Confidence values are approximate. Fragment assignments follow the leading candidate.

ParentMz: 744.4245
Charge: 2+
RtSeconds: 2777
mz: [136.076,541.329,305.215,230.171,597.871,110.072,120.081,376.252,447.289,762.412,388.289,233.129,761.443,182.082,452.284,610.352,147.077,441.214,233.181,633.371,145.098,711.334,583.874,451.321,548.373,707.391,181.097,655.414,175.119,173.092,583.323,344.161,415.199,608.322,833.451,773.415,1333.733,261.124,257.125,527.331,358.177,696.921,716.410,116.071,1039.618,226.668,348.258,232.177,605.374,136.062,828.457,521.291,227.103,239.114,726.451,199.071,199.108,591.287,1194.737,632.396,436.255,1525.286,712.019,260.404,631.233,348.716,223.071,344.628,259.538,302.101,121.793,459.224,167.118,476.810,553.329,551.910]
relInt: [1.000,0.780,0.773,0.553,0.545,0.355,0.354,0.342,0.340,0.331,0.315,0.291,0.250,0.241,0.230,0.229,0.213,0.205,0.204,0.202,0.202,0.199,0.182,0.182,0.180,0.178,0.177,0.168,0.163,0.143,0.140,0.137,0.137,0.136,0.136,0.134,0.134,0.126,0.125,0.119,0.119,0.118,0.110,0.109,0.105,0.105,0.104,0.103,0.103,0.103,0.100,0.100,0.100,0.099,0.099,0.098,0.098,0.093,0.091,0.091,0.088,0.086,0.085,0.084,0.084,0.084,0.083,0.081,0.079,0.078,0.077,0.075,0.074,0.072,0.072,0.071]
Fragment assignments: 120.081 imm F, 305.215 intact tag, 348.258 a1, 376.252 b1, 447.289 b2, 521.291 y6(2+), 605.374 a3, 633.371 b3, 655.414 y3, 726.451 y4, 762.412 b4, 833.451 b5
Candidate peptides: {"(+304.21)-AAWEAGK(+304.21)F": "high"}
Chemical formula: C58[13C]14H108N12[15N]4O17 | Theoretical neutral mass: 1486.8429 Da | Error: -5.7 ppm | From protein: Acetyl-CoA acetyltransferase, mitochondrial (ACAT1, P24752) | Observed mass: 1486.834 Da | Peptide ends: one end was not made by the enzyme | Residues whose order the peaks leave open: G6-F8

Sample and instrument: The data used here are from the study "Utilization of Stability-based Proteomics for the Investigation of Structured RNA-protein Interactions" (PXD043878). The sample under study is from Homo sapiens. The proteins had been digested by trypsin. Instrument and fragmentation method: Orbitrap Exploris 480, HCD.